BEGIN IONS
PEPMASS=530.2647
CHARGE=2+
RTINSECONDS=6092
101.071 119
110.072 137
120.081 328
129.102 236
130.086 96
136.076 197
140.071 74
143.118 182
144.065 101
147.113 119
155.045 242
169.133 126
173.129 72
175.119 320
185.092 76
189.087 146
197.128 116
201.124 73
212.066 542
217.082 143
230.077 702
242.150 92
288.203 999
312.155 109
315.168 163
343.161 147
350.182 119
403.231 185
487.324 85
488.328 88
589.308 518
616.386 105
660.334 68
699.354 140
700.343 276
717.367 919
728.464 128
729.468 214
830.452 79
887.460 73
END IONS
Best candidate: [Formyl]-GSGIQWDLR, probability 90%
Elemental formula: C46H70N14O15
Calculated monoisotopic mass: 1058.5145 Da
Matched intensity: 64%
Bonds covered: 6 of 8
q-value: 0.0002
Source protein: NADH dehydrogenase [ubiquinone] iron-sulfur protein 2, mitochondrial (Ndufs2, Q91WD5)
Protein's organism: Mus musculus
Measured neutral mass: 1058.515 Da
Order not shown by the fragments: G1-G3
Assignments: {"y2": 288.203, "y5": 717.367, "b3": 230.077, "b3-H2O": 212.066, "y4": 589.308, "y1": 175.119, "y5-NH3": 700.343, "b2-H2O": 155.045, "y3": 403.231, "a4": 315.168, "b4": 343.161, "y5-H2O": 699.354, "Q immonium": 101.071, "y5-H2O(2+)": 350.182, "int(IQ)": 242.150, "y6": 830.452}

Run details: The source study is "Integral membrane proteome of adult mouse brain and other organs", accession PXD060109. This one is from Mus musculus. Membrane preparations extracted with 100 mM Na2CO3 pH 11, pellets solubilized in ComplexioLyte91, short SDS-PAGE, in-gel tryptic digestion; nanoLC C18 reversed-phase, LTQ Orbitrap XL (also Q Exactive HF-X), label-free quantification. Recorded for this sample: genotype: wild type; material: skeletal muscle; extract: integral membrane fraction (carbonate-extracted); time: adult. Peptides were produced with trypsin as the protease.